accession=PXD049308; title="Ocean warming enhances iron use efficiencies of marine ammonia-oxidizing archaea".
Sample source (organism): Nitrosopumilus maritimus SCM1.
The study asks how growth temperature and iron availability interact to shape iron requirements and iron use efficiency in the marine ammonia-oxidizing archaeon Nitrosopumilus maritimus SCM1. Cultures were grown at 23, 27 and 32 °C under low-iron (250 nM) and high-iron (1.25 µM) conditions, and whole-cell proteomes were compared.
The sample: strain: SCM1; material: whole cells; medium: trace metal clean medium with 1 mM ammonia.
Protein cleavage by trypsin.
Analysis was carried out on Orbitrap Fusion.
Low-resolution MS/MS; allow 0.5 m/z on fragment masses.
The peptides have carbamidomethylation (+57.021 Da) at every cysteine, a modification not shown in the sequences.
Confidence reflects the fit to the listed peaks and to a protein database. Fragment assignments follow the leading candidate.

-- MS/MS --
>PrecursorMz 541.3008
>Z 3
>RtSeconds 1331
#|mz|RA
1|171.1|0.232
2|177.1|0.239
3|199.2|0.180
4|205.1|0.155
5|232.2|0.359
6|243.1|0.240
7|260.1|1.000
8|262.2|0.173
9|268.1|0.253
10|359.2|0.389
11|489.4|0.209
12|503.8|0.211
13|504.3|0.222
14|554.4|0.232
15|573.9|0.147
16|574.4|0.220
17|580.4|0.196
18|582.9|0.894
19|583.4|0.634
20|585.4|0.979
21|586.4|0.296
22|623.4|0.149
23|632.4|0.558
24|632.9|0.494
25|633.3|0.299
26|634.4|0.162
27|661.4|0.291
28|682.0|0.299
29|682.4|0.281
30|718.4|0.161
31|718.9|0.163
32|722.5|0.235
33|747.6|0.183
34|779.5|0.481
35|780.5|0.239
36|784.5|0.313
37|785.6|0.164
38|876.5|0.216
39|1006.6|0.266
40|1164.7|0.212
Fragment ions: 262.2 y(2), 585.4 y(5), 722.5 y(6), 779.5 y(7), 1006.6 y(10), 504.3 y(10) 2+, 554.4 y(11) 2+, 1164.7 y(12), 582.9 y(12) 2+, 632.4 y(13) 2+, 682.0 y(14) 2+, 260.1 b(2), 359.2 b(3), 573.9 y(12)-H2O 2+, 623.4 y(13)-H2O 2+, 232.2 a(2), 586.4 y(5) isotope, 780.5 y(7) isotope
Assignment: VCVVGTGGLGHPIISR 0.99
Modified residues: only the fixed ones
Molecular formula: C70H120N22O20S
Calculated mass: 1620.8770 Da
Error: +2.2 ppm
Share of listed intensity explained: 56%
Backbone bonds with an ion: 9 of 15
Protein match: UBA/THIF-type NAD/FAD binding protein (Nmar_1548, A9A4Z0)
Location: 126-141
Organism: Nitrosopumilus maritimus
Neutral mass: 1620.881 Da